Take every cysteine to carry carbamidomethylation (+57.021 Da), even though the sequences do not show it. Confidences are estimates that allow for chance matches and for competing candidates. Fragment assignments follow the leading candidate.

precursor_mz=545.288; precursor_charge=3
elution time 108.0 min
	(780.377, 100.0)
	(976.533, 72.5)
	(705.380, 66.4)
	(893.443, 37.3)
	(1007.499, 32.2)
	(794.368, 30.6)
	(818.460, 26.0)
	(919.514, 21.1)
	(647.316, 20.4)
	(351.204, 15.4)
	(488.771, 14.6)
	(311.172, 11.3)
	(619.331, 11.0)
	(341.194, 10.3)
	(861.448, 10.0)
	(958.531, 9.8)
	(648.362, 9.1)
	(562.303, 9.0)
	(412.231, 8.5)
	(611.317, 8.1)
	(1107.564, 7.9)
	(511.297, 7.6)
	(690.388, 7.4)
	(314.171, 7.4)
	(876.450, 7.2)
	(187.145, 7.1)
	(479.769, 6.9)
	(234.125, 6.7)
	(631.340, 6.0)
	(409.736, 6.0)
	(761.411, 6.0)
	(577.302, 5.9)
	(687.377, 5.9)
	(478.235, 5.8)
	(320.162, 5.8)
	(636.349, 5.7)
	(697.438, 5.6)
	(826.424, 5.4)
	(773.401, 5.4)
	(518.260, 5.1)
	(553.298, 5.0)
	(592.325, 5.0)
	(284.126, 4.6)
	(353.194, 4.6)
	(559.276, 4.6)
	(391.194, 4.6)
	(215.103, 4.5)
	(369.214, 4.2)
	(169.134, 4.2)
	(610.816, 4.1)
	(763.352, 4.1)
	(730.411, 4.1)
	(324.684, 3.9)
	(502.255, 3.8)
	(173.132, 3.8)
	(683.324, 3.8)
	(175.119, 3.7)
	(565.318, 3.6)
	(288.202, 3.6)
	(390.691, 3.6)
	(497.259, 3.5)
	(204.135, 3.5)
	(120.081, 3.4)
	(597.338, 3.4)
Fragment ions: immonium F = 120.081 | y2+ = 204.135 | b3+ = 284.126 | y6++ = 324.684 | y3+ = 341.194 | y7++ = 353.194 | y8++ = 409.736 | y4+ = 412.231 | y10-H2O++ = 479.769 | y10++ = 488.771 | y5+ = 511.297 | y11-H2O++ = 553.298 | y11++ = 562.303 | y12-NH3++ = 610.816 | y12++ = 619.331 | y6+ = 648.362 | y7+ = 705.380 | y8+ = 818.460 | y9+ = 919.514 | y10-H2O+ = 958.531 | y10+ = 976.533
Rank 1: [-17.0265]-QATINFGTIGHVAHGK
ID confidence: confident, 99%
Molecular formula: C73H112N22O21
Cleavages seen: 12 of 15
Protein match: protein-synthesizing GTPase (BN1205_061320, B9PW44)
Position in protein: 33-48
Further peaks fit a co-eluting peptide: VDVIPVNLPGEHGQR (3+, m/z 543.96): y1+ = 175.119 | b2+ = 215.103 | b3+ = 314.171 | y4+ = 497.259 | y6+ = 683.324 | y7+ = 780.377 | y9+ = 1007.499

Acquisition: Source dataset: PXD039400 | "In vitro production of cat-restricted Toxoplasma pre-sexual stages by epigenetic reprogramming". The study's record names Homo sapiens and Toxoplasma gondii RH. The sample: strain: RH AP2XII-1 mAID / AP2XI-2 mAID; material: infected human foreskin fibroblast cells; genotype: AP2XII-1 and AP2XI-2 conditional double knockdown (auxin-inducible degron); treatment: indole-3-acetic acid (AP2 depletion); time: 48 h; medium: DMEM with 10% fetal bovine serum. Enzymatic digestion was performed using trypsin. The measurements were made on Q Exactive HF.